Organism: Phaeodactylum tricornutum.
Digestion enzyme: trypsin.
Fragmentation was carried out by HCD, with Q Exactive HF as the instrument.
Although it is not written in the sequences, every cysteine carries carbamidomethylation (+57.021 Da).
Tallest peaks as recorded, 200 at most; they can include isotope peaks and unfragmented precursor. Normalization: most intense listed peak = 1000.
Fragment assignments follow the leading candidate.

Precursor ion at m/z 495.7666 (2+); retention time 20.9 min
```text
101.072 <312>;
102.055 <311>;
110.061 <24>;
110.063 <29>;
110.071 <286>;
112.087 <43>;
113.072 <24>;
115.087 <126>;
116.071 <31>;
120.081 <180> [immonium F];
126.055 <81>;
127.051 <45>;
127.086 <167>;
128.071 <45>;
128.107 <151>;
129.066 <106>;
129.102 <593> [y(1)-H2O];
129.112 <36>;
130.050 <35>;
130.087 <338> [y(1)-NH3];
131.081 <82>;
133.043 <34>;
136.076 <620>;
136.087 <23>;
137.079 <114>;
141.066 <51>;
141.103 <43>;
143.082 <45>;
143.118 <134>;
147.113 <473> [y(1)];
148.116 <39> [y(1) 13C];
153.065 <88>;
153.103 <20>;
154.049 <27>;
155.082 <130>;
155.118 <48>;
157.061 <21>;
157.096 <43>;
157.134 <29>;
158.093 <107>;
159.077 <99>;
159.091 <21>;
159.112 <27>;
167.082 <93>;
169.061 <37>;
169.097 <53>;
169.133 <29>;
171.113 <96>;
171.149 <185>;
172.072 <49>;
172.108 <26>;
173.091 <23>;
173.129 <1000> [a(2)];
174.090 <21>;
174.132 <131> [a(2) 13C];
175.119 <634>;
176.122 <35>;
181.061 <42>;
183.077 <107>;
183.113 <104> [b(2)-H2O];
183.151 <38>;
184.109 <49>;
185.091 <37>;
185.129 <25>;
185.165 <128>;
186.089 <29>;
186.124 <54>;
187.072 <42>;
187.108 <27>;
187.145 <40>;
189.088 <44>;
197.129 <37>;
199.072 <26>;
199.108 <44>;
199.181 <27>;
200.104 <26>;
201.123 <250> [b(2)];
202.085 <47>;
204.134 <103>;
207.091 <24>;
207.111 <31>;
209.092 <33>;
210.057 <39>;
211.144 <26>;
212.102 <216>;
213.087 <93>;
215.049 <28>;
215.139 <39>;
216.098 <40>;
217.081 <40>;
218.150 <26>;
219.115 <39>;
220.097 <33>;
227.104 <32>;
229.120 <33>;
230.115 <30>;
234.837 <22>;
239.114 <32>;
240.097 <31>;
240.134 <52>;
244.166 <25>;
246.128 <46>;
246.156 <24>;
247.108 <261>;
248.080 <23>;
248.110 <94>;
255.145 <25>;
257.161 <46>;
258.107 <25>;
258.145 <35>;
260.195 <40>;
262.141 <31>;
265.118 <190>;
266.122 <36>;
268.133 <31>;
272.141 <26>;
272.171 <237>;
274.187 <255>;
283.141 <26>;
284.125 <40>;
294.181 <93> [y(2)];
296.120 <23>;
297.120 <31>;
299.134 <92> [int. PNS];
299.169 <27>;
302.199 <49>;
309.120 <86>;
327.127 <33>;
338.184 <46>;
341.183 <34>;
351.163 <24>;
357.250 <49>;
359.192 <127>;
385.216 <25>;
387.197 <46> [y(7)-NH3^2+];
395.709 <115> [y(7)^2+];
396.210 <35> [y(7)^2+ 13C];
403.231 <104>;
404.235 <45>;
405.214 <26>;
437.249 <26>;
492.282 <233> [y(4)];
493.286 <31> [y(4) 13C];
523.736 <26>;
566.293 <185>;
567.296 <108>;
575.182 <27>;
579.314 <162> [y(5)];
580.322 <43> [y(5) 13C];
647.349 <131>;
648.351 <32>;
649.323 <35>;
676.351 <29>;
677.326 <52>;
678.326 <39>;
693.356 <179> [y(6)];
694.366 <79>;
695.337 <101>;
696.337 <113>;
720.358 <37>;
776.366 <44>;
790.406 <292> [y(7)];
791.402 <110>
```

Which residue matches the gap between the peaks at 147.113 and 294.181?
That is a gap of 147.068, so it matches phenylalanine (F) (residue mass 147.068).

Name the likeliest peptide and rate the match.
TVPNSPTFK
Probability correct: 99%

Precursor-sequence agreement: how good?
Referenced to the computed m/z of 495.7664, the error is +0.5 ppm.

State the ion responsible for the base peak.
The peak at m/z 173.129 is assigned to a(2), which represents the first 2 residues (TV), charge 1+, minus CO.

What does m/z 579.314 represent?
m/z 579.314 corresponds to y(5), i.e. the last 5 residues (SPTFK), charge 1+.

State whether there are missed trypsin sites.
Missed sites: 0.